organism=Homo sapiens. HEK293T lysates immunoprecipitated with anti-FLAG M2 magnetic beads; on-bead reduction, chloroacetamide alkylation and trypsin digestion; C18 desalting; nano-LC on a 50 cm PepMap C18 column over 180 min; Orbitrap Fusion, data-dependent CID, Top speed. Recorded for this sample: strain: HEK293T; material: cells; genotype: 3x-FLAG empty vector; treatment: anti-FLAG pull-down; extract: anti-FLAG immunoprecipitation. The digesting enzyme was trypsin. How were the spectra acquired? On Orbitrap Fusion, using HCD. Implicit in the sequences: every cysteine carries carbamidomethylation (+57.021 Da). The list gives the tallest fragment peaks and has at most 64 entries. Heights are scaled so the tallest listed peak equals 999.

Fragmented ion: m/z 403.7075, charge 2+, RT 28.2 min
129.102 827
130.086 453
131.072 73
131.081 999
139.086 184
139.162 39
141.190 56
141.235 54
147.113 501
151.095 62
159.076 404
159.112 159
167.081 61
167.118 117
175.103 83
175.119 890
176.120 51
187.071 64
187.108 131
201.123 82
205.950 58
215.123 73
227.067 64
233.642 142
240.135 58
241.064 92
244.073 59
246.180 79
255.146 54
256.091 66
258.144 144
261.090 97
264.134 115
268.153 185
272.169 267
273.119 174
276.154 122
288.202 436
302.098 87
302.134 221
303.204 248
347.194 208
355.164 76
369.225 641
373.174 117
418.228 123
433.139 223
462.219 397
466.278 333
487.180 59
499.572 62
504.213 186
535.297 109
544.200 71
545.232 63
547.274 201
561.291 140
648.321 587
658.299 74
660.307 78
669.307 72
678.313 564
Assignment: KEMAAEK
Reliability: 99%
Modifications: none
Elemental formula: C33H59N9O12S
Intensity explained: 25%
Bond coverage: 6 of 6
Source protein: Ribosome-binding protein 1 (RRBP1, Q9P2E9)
Residues: 728-734
Taxon: Homo sapiens
Precursor neutral mass: 805.400 Da
Order not fixed by the main ion series: none
What each peak is:
- 129.102: y1-H2O
- 130.086: y1-NH3
- 147.113: y1
- 240.135: b2-H2O
- 258.144: b2
- 276.154: y2
- 347.194: y3
- 418.228: y4
- 660.307: b6
- 678.313: y6